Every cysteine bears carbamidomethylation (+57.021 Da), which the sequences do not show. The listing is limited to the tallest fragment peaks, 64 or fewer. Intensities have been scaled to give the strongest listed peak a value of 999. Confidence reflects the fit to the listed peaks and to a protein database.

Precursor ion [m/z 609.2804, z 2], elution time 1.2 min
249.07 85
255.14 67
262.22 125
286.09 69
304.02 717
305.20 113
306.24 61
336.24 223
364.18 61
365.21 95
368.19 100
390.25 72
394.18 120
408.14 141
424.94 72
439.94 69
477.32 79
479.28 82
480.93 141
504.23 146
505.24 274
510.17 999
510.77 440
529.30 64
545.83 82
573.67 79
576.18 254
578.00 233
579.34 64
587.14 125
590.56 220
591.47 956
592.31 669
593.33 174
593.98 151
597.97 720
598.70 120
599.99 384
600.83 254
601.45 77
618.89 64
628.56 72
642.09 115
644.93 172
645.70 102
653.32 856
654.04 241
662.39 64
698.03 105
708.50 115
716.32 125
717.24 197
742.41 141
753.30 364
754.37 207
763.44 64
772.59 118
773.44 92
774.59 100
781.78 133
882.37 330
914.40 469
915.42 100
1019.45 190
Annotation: y2 +ER = 304.02, y6 = 753.30, y7 +E = 882.37, y8 +H = 1019.45, y8²⁺ = 510.17, b3 +VVH = 336.24, b6 +EYN = 742.41, b8 +GD = 914.40, y2-H2O = 286.09, precursor-H2O²⁺ = 599.99, y6 M+1 = 754.37, b8 M+1 = 915.42
Assignment: VVHEYNGDER
Reliability: 0.99
Elemental formula: C51H76N16O19; Monoisotopic mass: 1216.5473 Da; Precursor error: -0.8 ppm; Bond coverage: 5 of 9; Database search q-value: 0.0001; Protein: Cytochrome C oxidase subunit IV (PMID:12467979) (trCOIV, Q4GYG7); Protein's organism: Trypanosoma brucei; Precursor neutral mass: 1216.546 Da

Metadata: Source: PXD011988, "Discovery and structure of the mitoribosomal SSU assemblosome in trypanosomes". Sampled organism(s): Trypanosoma brucei brucei TREU927. Affinity-purified small subunit assembly intermediate of the Trypanosoma brucei mitochondrial ribosome was analysed by LC-MS/MS to inventory mitoribosomal proteins and maturation factors. The inventory supported a cryo-EM structure. No comparison groups are designed. Sample details: strain: TREU927; material: affinity-purified mitoribosomal small subunit assembly intermediate. Digestion was done with trypsin. Mass spectrometer used: LTQ Orbitrap Elite. Fragment masses are of low resolution, good to about 0.5 m/z.